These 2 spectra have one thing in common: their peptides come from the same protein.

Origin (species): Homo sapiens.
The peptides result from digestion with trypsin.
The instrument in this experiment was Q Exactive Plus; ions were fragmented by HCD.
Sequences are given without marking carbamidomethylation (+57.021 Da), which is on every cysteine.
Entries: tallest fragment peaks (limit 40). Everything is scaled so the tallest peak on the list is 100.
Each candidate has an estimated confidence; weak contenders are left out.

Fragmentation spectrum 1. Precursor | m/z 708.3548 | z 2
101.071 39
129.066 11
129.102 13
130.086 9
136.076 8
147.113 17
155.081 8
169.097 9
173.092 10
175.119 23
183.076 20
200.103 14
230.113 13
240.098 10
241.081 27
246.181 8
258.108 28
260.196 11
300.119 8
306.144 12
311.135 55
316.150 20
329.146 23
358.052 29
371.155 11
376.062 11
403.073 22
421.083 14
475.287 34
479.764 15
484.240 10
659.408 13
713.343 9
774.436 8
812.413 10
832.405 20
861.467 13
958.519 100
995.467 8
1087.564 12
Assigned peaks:
m/z 147.113: y1
m/z 246.181: y2
m/z 475.287: y4
m/z 659.408: y6
m/z 774.436: y7
m/z 861.467: y8
m/z 958.519: y9
m/z 479.764: y9^2
m/z 1087.564: y10
m/z 329.146: b3
m/z 129.102: y1-H2O
m/z 130.086: y1-NH3
m/z 183.076: b2-H2O
m/z 311.135: b3-H2O
m/z 173.092: a2
m/z 200.103: internal AQ
m/z 230.113: internal TQ
m/z 240.098: internal QE-H2O
m/z 258.108: internal QE
m/z 300.119: internal PSD
m/z 371.155: internal PSDA
m/z 484.240: internal PSDAI
m/z 101.071: imm Q
ID: EAQEPSDAITQVK
Match probability: 0.95

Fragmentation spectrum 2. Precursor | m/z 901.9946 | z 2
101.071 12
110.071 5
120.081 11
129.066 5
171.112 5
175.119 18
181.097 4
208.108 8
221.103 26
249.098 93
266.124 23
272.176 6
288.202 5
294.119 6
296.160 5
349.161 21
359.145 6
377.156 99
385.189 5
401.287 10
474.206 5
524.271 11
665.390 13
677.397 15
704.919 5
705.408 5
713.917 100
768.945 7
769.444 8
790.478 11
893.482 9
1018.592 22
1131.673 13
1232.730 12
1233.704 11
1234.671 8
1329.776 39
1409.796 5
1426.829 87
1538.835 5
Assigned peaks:
m/z 175.119: y1
m/z 288.202: y2
m/z 401.287: y3
m/z 677.397: y5
m/z 790.478: y6
m/z 1018.592: y8
m/z 1131.673: y9
m/z 1232.730: y10
m/z 1329.776: y11
m/z 665.390: y11^2
m/z 1426.829: y12
m/z 713.917: y12^2
m/z 249.098: b2
m/z 377.156: b3
m/z 474.206: b4
m/z 1409.796: y12-NH3
m/z 704.919: y12-H2O^2
m/z 705.408: y12-NH3^2
m/z 768.945: y13-H2O^2
m/z 359.145: b3-H2O
m/z 221.103: a2
m/z 349.161: a3
m/z 893.482: p-NH3^2
m/z 266.124: internal HQ
m/z 296.160: internal PPT
m/z 524.271: internal PPTLD
m/z 101.071: imm Q
m/z 110.071: imm H
m/z 120.081: imm F
m/z 769.444: y13-H2O^2 isotope
ID: (-17.03)-QHQPPTLDLLFELLR
Match probability: 0.99

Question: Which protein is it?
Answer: Brefeldin A-inhibited guanine nucleotide-exchange protein 3 (ARFGEF3, Q5TH69).